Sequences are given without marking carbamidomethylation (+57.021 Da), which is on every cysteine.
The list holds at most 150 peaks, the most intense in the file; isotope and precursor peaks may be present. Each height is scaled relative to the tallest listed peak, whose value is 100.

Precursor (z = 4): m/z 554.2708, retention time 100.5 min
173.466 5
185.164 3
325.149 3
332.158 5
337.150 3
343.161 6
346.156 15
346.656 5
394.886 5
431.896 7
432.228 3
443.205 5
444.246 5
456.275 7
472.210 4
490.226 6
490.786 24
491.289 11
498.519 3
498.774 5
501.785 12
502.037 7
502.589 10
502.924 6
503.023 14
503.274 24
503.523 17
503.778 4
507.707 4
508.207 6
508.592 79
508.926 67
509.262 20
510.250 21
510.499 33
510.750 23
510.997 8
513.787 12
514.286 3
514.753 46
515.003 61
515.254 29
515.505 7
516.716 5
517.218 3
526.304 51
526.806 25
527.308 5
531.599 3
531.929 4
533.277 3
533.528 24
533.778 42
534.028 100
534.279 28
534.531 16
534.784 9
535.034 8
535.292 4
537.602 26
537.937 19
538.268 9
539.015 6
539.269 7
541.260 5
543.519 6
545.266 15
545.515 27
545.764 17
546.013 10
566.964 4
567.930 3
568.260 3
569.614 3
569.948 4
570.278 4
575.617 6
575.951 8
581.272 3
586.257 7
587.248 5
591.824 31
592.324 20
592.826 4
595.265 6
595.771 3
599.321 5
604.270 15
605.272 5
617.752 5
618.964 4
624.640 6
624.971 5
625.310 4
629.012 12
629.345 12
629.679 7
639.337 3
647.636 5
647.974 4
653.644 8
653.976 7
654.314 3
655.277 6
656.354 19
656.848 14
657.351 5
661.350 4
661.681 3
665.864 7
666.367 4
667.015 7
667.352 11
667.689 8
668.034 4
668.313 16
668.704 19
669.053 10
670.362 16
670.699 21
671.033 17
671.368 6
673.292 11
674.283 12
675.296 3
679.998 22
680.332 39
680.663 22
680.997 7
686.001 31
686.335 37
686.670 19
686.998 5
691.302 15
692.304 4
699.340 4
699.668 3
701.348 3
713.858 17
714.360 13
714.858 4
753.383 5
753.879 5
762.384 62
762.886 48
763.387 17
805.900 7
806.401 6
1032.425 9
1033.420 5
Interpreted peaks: 490.786: y8^2 | 526.304: y9^2 +A | 591.824: y10^2 +M | 394.886: y10^3 | 713.858: y12^2 +DE | 762.384: y13^2 +P | 508.592: y13^3 | 805.900: y14^2 +S | 537.602: y14^3 | 575.617: y15^3 +N | 624.640: y16^3 +F | 653.644: y17^3 +S | 686.001: y18^3 +P | 514.753: y18^4 | 343.161: b4 | 490.226: b5 +F | 604.270: b6 +N | 691.302: b7 +S | 1032.425: b10 +PDE | 753.383: y13-H2O^2 | 753.879: y13-NH3^2 | 325.149: b4-H2O | 586.257: b6-H2O | 587.248: b6-NH3 | 673.292: b7-H2O | 674.283: b7-NH3 | 332.158: PSF internal | 491.289: y8^2+i | 508.926: y13^3+i | 509.262: y13^3+2i | 515.003: y18^4+i | 515.254: y18^4+2i | 515.505: y18^4+3i | 526.806: y9^2+i | 527.308: y9^2+2i | 537.937: y14^3+i | 538.268: y14^3+2i | 575.951: y15^3+i | 592.324: y10^2+i | 592.826: y10^2+2i | 605.272: b6+i | 624.971: y16^3+i | 625.310: y16^3+2i | 653.976: y17^3+i | 654.314: y17^3+2i | 686.335: y18^3+i | 686.670: y18^3+2i | 692.304: b7+i | 714.360: y12^2+i | 714.858: y12^2+2i | 762.886: y13^2+i | 763.387: y13^2+2i | 806.401: y14^2+i | 1033.420: b10+i
Peptide candidates: {"TGPSFNSPDEMAAQLHDLRK": "very high, 99%"}
Mods: none
Mass error: +0.3 ppm
Matched intensity: 49%
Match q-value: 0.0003
Source protein: RING finger protein 112 (Rnf112, Q96DY5)
Location: 464-483
Species: Mus musculus
Stretches of unproven order: T1-G2, D9-E10, A13-K20

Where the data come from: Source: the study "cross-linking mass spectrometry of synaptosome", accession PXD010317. The specimen is from Mus musculus. Digestion of the proteins employed trypsin. Acquisition details: instrument LTQ Orbitrap Elite, fragmentation CID.